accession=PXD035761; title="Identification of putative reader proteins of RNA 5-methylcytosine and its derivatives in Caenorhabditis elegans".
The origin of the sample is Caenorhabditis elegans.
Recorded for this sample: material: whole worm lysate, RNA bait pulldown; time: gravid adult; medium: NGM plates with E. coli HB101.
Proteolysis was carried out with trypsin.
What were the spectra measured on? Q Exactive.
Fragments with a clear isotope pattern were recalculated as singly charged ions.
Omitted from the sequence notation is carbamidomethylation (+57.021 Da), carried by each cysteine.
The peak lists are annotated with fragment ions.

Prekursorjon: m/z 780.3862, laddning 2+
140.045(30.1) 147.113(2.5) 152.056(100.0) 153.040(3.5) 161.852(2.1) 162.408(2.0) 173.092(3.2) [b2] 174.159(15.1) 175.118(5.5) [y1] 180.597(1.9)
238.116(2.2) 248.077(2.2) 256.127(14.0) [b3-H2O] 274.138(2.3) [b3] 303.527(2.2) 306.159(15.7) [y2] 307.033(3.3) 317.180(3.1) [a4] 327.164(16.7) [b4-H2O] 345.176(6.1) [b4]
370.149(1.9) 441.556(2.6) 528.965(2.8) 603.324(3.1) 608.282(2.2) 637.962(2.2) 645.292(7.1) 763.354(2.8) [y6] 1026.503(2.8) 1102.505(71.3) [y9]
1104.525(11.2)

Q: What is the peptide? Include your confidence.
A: ATTALPNQGVWDMR - 99%

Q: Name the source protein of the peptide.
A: Protein argonaute-1 (alg-2, O16720), residues 474 to 487.

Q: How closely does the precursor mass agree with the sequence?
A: A theoretical m/z of 780.3854 puts the error at +1.0 ppm.